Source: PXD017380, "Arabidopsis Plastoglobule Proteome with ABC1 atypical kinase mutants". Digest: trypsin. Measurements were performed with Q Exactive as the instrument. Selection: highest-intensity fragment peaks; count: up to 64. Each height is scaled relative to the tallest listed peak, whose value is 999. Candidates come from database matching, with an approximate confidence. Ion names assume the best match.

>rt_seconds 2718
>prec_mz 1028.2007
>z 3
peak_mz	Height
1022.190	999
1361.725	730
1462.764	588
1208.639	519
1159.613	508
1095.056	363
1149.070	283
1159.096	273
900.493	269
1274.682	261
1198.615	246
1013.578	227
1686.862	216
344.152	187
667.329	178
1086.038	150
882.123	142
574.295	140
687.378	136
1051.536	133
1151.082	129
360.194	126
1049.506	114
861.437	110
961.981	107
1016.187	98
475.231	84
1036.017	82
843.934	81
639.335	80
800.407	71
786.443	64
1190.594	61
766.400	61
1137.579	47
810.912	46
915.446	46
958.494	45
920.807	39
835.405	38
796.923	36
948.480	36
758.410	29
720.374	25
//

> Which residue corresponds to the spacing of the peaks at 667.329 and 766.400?
It works out to 99.071, which fits valine (V) (residue mass 99.068).

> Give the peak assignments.
360.194 -> y3 +ANR, 475.231 -> y4 +D, 574.295 -> y5 +V, 687.378 -> y6 +L, 786.443 -> y7 +V, 900.493 -> y8 +N, 1013.578 -> y9 +L, 1274.682 -> y11 +NF, 1361.725 -> y12 +S, 1462.764 -> y13 +T, 800.407 -> y14++ +H, 1686.862 -> y15 +S, 843.934 -> y15++, 1051.536 -> y19++, 1095.056 -> y20++ +S, 1159.096 -> y21++ +K, 1208.639 -> y22++ +V, 667.329 -> b6, 766.400 -> b7 +V, 810.912 -> b15++, 861.437 -> b16++ +T, 961.981 -> b18++ +SN, 1149.070 -> b21++ +FLN, 1198.615 -> b22++ +V, 835.405 -> y15-NH3++, 1086.038 -> y20-H2O++, 1137.579 -> b11-H2O, 639.335 -> a6, 1022.190 -> precursor-H2O+++

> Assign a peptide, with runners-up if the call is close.
[Gln->pyro-Glu]-QVIDDIVKSSSLQSHTSNFLNVLVDANR (confidence 99%)

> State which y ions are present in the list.
y3, y4, y5, y6, y7, y8, y9, y11, y12, y13, y14, y15, y19, y20, y21 and y22.